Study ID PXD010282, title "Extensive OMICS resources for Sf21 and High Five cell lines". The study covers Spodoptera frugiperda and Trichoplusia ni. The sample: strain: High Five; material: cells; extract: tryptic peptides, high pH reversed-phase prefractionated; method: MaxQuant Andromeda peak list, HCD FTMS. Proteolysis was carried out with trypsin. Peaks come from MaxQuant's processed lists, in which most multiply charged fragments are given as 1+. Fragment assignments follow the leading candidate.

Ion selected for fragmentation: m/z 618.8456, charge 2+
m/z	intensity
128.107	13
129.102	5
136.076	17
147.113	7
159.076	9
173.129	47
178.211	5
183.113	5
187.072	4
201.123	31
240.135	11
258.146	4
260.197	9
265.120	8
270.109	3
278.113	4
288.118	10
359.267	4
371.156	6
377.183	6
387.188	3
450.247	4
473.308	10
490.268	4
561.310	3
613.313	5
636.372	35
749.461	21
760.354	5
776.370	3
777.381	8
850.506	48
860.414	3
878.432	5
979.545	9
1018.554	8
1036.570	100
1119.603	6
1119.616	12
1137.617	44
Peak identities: 129.102 = y1-H2O+, 136.076 = immonium Y, 147.113 = y1+, 159.076 = internal-TG, 173.129 = a2+, 183.113 = b2-H2O+, 187.072 = internal-GE, 201.123 = b2+, 240.135 = b3-H2O+, 258.146 = b3+, 260.197 = y2+, 270.109 = internal-TGE-H2O, 278.113 = internal-YN, 288.118 = internal-TGE, 359.267 = y3+, 377.183 = internal-YNV, 387.188 = b4+, 473.308 = y4+, 490.268 = internal-IYNV, 636.372 = y5+, 749.461 = y6+, 850.506 = y7+, 860.414 = b8-H2O+, 878.432 = b8+, 979.545 = y8+, 1018.554 = y9-H2O+, 1036.570 = y9+, 1119.603 = y10-H2O+, 1137.617 = y10+
Peptide call: VTGETIYNVLK
Conf.: confident
Chemical formula: C56H93N13O18 | Monoisotopic mass: 1235.6762 Da | Error: +0.4 ppm | Share of listed intensity explained: 87% | Backbone bonds with an ion: 10 of 10 | Precursor neutral mass: 1235.677 Da | Stretches of unproven order: none